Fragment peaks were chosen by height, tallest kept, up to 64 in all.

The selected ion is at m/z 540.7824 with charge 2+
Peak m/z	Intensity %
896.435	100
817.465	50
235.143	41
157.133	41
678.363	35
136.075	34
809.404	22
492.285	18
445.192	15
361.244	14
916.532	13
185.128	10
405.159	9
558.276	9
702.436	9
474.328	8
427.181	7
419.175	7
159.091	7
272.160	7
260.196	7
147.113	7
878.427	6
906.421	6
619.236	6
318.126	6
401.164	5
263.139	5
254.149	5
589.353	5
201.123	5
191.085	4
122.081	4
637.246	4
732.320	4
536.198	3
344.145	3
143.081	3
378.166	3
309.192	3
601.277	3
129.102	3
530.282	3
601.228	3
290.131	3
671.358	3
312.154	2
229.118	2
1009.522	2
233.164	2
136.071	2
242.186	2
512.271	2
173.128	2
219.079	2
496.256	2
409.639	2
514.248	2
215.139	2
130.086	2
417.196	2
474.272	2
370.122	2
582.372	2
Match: ALSMWMTLK
Probability: 0.99
PTMs: none
Formula: C49H81N11O12S2
Monoisotopic mass: 1079.5508 Da
Bond coverage: 8 of 8
Protein match: NAD-specific glutamate dehydrogenase (gluD, Q99VD0)
Location: 86-94
Organism: Staphylococcus aureus
Order not fixed by the main ion series: none
What each peak is: 147.113 -> y1; 260.196 -> y2; 361.244 -> y3; 492.285 -> y4; 678.363 -> y5; 809.404 -> y6; 896.435 -> y7; 1009.522 -> y8; 185.128 -> b2; 272.160 -> b3; 129.102 -> y1-H2O; 130.086 -> y1-NH3; 242.186 -> y2-H2O; 474.272 -> y4-H2O; 878.427 -> y7-H2O; 496.256 -> y8-H2O^2; 254.149 -> b3-H2O; 157.133 -> a2; 173.128 -> int. LS-CO; 191.085 -> int. SM-CO; 201.123 -> int. LS; 215.139 -> int. TL; 219.079 -> int. SM; 290.131 -> int. MW-CO; 318.126 -> int. MW; 401.164 -> int. WMT-H2O; 405.159 -> int. SMW; 419.175 -> int. WMT; 536.198 -> int. SMWM; 159.091 -> Imm-W
Likely also present: YVDLDTLLK/2 at m/z 540.30, with 263.139 -> b2; 378.166 -> b3; 474.328 -> y4; 589.353 -> y5; 702.436 -> y6; 817.465 -> y7; 916.532 -> y8

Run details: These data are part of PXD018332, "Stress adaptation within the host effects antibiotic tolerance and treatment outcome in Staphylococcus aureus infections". Sample source (organism): Staphylococcus aureus. Insoluble protein fraction digested with trypsin by microwave-assisted digestion (60°C, 30 min), dried, dissolved in 0.1% formic acid; nanoAcquity UPLC coupled to Q Exactive, HCD fragmentation. Sample details: extract: insoluble protein fraction, trypsin digest. Digested with trypsin. Note that the instrument was Q Exactive.